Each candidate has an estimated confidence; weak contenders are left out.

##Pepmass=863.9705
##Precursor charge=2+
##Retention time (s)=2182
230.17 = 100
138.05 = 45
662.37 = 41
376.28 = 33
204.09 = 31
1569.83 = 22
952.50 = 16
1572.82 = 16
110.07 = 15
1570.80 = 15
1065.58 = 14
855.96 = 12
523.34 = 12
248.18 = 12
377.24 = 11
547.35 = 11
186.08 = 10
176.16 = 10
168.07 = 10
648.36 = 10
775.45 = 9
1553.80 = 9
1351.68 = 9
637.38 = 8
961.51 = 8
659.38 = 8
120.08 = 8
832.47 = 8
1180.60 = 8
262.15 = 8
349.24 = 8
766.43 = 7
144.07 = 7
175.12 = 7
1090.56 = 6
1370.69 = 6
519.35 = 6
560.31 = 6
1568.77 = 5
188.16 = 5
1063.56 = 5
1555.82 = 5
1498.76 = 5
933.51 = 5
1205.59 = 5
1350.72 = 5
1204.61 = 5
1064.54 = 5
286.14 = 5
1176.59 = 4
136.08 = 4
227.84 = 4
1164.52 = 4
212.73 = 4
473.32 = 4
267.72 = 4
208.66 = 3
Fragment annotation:
- 376.28: y1
- 523.34: y2
- 637.38: y3
- 766.43: y4
- 952.50: y6
- 1065.58: y7
- 1180.60: y8
- 1350.72: y9
- 377.24: b1
- 547.35: b2
- 662.37: b3
- 775.45: b4
- 832.47: b5
- 961.51: b6
- 1090.56: b7
- 1204.61: b8
- 1351.68: b9
- 349.24: a1
- 519.35: a2
- 120.08: immonium F
- 230.17: tag ion
Best hit: (tmt)-FK(ac)DLGEENFK(tmt)
Certainty: 90%
Lower-ranked matches: none in contention
Modifications: a TMT 6/10/11-plex tag on the N-terminus, acetylation on K2 and a TMT 6/10/11-plex tag on K10; Calculated monoisotopic mass: 1725.9343 Da; Intensity explained: 50%; Protein's organism: Homo sapiens; Stretches of unproven order: none

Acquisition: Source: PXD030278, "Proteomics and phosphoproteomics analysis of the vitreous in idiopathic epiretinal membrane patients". Sample from Homo sapiens. Sample details: material: vitreous humor. Peptides were generated by digestion with trypsin. Instrument: Orbitrap Exploris 480; fragmentation: HCD.